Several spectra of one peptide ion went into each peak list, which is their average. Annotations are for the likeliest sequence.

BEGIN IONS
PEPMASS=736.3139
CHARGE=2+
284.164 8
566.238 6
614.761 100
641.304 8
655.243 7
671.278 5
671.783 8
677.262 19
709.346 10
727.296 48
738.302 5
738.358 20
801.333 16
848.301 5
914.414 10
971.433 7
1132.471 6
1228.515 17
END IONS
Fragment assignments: y2 284.164, y5 641.304, y6 801.333, y7 914.414, y8 971.433, y9^2 566.238, y10 1228.515, y10^2 614.761, y11^2 671.783, b6 671.278, p-18^2 727.296
Candidates:
  ENPC[+57.0215]GIC[+57.0215]GHYHK [99%]
Modifications: carbamidomethylation on C4 and carbamidomethylation on C7 | Formula: C61H90N20O19S2 | Calculated mass: 1470.6133 Da | Share of listed intensity explained: 77% | Order not shown by the fragments: G8-Y10, H11-K12

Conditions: The specimen is from Zea mays. Precursors were fragmented using CID.